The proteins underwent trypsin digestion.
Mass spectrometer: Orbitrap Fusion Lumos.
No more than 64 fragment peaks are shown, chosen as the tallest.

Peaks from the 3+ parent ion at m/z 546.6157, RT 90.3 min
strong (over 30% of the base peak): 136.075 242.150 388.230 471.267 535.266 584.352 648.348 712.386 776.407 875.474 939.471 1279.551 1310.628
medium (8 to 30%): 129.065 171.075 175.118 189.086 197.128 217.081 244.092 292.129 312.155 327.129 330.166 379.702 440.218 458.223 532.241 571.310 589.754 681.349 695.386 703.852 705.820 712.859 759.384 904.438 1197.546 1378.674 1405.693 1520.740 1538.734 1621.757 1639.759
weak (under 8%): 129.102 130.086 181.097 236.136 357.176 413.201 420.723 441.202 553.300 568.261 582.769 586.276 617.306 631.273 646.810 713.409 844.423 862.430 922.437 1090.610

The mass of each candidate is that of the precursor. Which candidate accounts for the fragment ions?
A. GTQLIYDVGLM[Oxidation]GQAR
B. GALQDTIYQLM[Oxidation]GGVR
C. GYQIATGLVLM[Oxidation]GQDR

GALQDTIYQLM[Oxidation]GGVR, labeled B.

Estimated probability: 0.99
Peaks accounted for: 648.348 -> y6; 535.266 -> y5; 939.471 -> y8; 584.352 -> y6-CH4SO; 136.075 -> imm. Y; 388.230 -> y4; 875.474 -> y8-CH4SO; 776.407 -> y7; 471.267 -> y5-CH4SO; 242.150 -> b3; 292.129 -> int(YQ); 217.081 -> int(DT); 759.384 -> y7-NH3; 1378.674 -> y12-H2O; 312.155 -> int(DTI-H2O); 244.092 -> int(QD); 681.349 -> b7-H2O; 189.086 -> int(DT-CO); 330.166 -> int(DTI); 458.223 -> int(LQDT); 175.118 -> y1; 129.065 -> b2; 922.437 -> y8-NH3; 844.423 -> b8-H2O; 357.176 -> int(LQD); 586.276 -> b6; 862.430 -> b8